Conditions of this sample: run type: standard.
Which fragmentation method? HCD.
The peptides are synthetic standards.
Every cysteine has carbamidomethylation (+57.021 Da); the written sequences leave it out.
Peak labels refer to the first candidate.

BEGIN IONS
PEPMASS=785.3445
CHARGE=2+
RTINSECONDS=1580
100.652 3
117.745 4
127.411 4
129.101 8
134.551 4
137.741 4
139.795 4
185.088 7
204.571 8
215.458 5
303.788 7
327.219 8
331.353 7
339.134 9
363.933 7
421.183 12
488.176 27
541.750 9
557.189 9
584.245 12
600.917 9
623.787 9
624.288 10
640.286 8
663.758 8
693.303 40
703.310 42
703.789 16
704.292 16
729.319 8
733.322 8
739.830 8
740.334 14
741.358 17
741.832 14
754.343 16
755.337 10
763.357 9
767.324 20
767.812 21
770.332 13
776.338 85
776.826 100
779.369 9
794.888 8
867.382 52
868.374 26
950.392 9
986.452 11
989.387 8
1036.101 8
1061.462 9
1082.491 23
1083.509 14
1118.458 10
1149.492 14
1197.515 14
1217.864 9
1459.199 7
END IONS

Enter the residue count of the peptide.
13 amino acid residues.

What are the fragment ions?
421.183 -> y3 | 584.245 -> y4 | 770.332 -> y5 | 867.382 -> y6 | 1082.491 -> y8 | 541.750 -> y8++ | 1197.515 -> y9 | 693.303 -> y11++ | 741.832 -> y12++ | 185.088 -> b2 | 488.176 -> b5 | 703.310 -> b7 | 986.452 -> b9 | 1149.492 -> b10 | 129.101 -> y1-H2O | 733.322 -> y12-NH3++ | 557.189 -> b6-H2O | 703.789 -> b12-NH3++ | 776.338 -> p-H2O++ | 776.826 -> p-NH3++ | 704.292 -> b12-NH3++ 13C

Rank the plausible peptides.
SPGMDSKPWYCNK
Estimated confidence: 0.99

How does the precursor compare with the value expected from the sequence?
The calculated m/z is 785.3449, so the error is -0.5 ppm.

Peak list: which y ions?
y3, y4, y5, y6, y8, y9, y11 and y12.

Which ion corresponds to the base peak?
m/z 776.826 represents p-NH3++, namely the whole peptide after loss of ammonia.

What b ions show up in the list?
b2, b5, b7, b9 and b10.